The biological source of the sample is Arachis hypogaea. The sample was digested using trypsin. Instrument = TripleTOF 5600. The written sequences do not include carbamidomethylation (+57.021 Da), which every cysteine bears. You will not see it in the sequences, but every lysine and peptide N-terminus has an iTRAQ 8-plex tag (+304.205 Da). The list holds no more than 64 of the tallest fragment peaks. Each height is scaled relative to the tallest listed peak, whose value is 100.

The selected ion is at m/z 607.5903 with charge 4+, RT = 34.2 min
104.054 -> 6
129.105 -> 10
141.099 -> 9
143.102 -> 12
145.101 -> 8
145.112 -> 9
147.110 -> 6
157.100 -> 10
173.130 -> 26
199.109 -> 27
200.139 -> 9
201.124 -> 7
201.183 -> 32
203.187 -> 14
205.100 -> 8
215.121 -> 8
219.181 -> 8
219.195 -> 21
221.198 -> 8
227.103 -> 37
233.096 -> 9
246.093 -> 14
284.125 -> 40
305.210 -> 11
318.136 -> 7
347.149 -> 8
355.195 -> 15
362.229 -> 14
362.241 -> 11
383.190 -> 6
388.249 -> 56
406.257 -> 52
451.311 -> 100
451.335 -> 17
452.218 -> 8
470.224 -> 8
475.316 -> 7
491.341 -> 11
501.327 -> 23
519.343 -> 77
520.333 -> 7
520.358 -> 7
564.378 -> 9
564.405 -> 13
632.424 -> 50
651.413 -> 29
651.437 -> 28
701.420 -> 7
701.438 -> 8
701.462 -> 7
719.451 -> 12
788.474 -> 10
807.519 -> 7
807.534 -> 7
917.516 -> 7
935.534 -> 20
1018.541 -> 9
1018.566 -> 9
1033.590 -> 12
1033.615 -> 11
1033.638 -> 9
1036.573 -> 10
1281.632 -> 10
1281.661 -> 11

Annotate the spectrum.
- y_1 +K, 451.311
- y_2 +I, 564.405
- y_3 +S, 651.437
- y_5 +GV, 807.519
- y_7 +PE, 1033.615
- b_1 +T, 406.257
- b_2 +I, 519.343
- b_3 +L, 632.424
- b_4 +S, 719.451
- b_6 +SE, 935.534
- b_7 +T, 1036.573
- b_9 +MN, 1281.661
- b_2-H2O, 501.327
- b_4-H2O, 701.438
- b_5-H2O, 788.474
- b_6-H2O, 917.516
- b_7-H2O, 1018.566
- a_2, 491.341
- int. LS, 201.124
- int. TM-CO, 205.100
- int. PE, 227.103
- int. TM, 233.096
- int. PEG, 284.125
- int. PEGV, 383.190
- int. PEGVS, 470.224
- Imm-M, 104.054
- cleaved tag, 305.210

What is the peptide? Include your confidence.
TILSSETMNIPEGVSIK - 99%

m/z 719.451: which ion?
The signal at m/z 719.451 corresponds to b_4, namely the first 4 residues (TILS), charge 1+.

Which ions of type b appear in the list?
b1, b2, b3, b4, b6, b7 and b9.

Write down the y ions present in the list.
y1, y2, y3, y5 and y7.

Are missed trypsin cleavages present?
None present.